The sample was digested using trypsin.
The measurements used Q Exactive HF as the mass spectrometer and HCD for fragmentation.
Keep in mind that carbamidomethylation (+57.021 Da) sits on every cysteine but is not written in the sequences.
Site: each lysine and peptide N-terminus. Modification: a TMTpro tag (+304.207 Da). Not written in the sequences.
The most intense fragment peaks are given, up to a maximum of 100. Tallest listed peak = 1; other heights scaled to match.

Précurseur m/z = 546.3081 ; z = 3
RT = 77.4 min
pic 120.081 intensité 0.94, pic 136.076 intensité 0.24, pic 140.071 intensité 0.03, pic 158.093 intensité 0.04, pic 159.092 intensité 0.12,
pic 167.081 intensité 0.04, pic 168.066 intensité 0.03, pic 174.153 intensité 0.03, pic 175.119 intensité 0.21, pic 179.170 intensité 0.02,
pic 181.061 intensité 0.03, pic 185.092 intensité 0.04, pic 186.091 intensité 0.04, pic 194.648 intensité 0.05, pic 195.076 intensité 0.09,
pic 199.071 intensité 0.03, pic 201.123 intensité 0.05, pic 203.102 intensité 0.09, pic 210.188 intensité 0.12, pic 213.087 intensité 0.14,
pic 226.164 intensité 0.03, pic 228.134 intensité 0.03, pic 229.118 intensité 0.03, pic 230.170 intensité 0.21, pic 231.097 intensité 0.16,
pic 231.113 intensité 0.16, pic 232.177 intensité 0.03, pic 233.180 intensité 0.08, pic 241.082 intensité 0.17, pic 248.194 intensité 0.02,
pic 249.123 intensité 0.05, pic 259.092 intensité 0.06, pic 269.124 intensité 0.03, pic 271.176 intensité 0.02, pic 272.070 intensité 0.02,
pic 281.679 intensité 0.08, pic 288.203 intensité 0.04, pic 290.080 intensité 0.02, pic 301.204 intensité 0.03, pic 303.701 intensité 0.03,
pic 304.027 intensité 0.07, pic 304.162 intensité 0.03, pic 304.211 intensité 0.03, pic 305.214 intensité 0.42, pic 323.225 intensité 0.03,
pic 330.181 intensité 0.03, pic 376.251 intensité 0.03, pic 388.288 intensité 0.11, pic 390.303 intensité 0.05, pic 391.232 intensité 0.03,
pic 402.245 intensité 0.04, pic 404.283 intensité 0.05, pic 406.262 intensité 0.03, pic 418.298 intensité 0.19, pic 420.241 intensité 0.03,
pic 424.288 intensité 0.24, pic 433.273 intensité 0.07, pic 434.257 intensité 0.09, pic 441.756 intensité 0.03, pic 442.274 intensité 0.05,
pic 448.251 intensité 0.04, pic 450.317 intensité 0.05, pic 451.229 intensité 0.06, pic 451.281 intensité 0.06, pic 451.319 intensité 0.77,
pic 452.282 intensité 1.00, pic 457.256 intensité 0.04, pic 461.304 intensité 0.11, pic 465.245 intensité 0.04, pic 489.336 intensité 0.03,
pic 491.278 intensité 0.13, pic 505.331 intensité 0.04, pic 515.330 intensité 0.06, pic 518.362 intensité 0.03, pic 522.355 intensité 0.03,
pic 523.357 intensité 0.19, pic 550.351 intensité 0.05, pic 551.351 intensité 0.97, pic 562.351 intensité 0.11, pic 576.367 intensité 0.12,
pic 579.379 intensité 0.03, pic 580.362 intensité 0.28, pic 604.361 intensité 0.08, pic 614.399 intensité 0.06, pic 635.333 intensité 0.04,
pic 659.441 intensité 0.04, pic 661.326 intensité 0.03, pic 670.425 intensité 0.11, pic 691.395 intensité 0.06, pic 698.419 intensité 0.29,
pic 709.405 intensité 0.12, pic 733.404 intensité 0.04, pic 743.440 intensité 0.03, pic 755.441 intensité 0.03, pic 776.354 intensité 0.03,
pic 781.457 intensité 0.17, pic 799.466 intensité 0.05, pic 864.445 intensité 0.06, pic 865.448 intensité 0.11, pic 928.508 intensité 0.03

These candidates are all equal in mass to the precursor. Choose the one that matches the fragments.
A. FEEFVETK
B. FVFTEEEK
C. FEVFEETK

Selected: B, FVFTEEEK.

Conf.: high, 99%
Assignments:
b1	452.28
b2	551.35
imm(F)	120.08
y1	451.32
cleaved tag	305.21
b3	698.42
y2	580.36
a1	424.29
a2	523.36
b4-H2O	781.46
int. EE-H2O	241.08
int. TE	231.10
int. FT-H2O	231.11
int. TE-H2O	213.09
y3	709.41
y2-H2O	562.35
a3	670.43
int. TE-CO	203.10
y2-H2O^2+	281.68
y3-H2O	691.40
int. EE	259.09
b4	799.47
int. FT	249.12
b5	928.51
y1^2+	226.16
Another precursor seems to contribute: EGIECEVINLR, 3+, precursor 545.96. Ions: y1 175.12, y2 288.20, y3 402.25, b2 491.28, y4 515.33, b3 604.36, y5 614.40, b4 733.40, y6 743.44